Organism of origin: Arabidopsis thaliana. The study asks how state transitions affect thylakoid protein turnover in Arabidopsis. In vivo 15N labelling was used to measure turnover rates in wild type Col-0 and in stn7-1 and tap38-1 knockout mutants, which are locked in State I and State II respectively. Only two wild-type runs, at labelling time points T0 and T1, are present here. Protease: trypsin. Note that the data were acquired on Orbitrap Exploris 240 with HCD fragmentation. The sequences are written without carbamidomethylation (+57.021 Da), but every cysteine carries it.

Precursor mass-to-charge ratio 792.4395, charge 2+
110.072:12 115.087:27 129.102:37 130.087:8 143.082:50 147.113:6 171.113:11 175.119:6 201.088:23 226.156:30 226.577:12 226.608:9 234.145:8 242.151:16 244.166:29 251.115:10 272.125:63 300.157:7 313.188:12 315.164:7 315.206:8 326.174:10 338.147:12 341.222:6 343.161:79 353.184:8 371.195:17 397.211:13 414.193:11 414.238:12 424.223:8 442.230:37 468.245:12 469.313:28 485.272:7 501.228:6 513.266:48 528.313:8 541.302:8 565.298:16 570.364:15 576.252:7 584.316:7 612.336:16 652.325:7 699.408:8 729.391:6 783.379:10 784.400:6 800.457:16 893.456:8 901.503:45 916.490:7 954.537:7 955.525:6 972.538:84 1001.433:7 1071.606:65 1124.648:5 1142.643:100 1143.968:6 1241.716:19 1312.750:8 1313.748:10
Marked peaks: 1142.643 -> y11, 972.538 -> y9, 343.161 -> b4, 1071.606 -> y10, 272.125 -> b3, 143.082 -> b2, 513.266 -> b6, 901.503 -> y8, 129.102 -> y1-H2O, 442.230 -> b5, 226.156 -> y2-H2O, 244.166 -> y2, 469.313 -> y4, 115.087 -> a2, 201.088 -> int AE, 1241.716 -> y12, 371.195 -> int AEAV, 800.457 -> y7, 612.336 -> b7, 242.151 -> int AVA, 570.364 -> y5, 414.238 -> a5, 171.113 -> int AV, 1313.748 -> y13 isotope, 130.087 -> y1-NH3, 424.223 -> b5-H2O, 1312.750 -> y13, 699.408 -> y6, 485.272 -> a6, 315.164 -> a4, 300.157 -> int EAV, 147.113 -> y1
Peptide candidates:
* AAEAVAVATTETPKPK - 99%
PTMs: none
Chemical formula: C69H118N18O24
Mass error: +4.9 ppm
Matched intensity: 77%
Cleavages seen: 13 of 15
Precursor neutral mass: 1582.864 Da
Specificity: one end was not made by the enzyme
Order not fixed by the main ion series: P13-K14